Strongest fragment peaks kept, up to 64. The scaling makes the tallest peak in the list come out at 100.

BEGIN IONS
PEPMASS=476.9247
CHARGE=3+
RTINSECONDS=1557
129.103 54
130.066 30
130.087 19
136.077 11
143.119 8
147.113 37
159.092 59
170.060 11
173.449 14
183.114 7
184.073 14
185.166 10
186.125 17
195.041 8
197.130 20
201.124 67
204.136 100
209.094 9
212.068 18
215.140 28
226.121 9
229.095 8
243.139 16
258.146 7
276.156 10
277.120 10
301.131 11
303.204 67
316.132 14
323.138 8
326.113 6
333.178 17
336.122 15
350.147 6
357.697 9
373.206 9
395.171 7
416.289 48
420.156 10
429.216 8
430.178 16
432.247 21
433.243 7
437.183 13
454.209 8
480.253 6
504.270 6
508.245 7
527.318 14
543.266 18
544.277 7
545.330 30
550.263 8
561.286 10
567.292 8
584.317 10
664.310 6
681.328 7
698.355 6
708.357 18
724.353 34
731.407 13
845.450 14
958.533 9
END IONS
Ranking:
* NNNKINWEIVGK (prob. 99%)
Mods: none
Formula: C63H101N19O19
Theoretical neutral mass: 1427.7521 Da
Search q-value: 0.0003
Species: Fusobacterium nucleatum
Measured neutral mass: 1427.752 Da
Labelled peaks: [(204.136, "y2"), (303.204, "y3"), (159.092, "imm W"), (129.103, "y1-H2O"), (416.289, "y4"), (147.113, "y1"), (545.330, "y5"), (130.087, "y1-NH3"), (212.068, "b2-NH3"), (186.125, "y2-H2O"), (845.450, "y7"), (316.132, "int(WE)"), (527.318, "y5-H2O"), (731.407, "y6"), (301.131, "int(NW)"), (584.317, "b5"), (958.533, "y8"), (357.697, "y6-NH3++"), (454.209, "b4-NH3"), (429.216, "int(WEI)"), (567.292, "b5-NH3"), (229.095, "b2"), (681.328, "b6-NH3"), (698.355, "b6"), (326.113, "b3-NH3")]

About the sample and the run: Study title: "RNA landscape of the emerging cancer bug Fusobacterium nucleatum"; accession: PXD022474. Organism(s): Fusobacterium nucleatum subsp. nucleatum ATCC 23726. Sample conditions: strain: ATCC 23726. The proteins had been digested by trypsin. Instrument: Orbitrap Fusion (fragmentation by HCD).